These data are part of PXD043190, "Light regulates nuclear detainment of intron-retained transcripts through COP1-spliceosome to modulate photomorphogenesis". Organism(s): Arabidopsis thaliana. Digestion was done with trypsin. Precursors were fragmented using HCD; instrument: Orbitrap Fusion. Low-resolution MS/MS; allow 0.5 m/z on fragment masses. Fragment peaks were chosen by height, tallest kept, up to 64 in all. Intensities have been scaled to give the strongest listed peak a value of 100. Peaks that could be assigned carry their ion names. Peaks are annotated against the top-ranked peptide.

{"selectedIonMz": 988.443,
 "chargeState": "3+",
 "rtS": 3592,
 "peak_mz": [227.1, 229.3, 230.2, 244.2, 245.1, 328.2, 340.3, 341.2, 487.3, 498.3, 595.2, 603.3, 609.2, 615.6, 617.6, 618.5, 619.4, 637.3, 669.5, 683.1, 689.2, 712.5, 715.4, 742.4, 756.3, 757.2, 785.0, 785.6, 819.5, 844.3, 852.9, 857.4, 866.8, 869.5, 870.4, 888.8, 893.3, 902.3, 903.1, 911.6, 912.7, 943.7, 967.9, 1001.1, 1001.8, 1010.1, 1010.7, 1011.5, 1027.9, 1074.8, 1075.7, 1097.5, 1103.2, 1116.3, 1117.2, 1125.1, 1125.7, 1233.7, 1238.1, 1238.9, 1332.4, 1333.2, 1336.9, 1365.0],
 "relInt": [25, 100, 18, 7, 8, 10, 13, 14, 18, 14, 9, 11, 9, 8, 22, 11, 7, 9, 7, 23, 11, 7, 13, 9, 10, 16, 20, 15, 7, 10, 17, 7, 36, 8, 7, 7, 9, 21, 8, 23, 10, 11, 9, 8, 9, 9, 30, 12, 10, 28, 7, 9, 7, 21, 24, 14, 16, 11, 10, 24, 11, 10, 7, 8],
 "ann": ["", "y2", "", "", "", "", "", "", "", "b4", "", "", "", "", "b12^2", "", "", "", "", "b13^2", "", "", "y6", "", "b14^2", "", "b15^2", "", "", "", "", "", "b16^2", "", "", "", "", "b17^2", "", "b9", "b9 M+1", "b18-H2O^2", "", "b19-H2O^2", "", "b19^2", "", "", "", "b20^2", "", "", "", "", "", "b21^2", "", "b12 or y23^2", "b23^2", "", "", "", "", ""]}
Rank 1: RPEDIGAGDQGHMFGYATDETPELM(ox)PL [very high]
Calculated mass: 2962.3113 Da; Bond coverage: 13 of 26; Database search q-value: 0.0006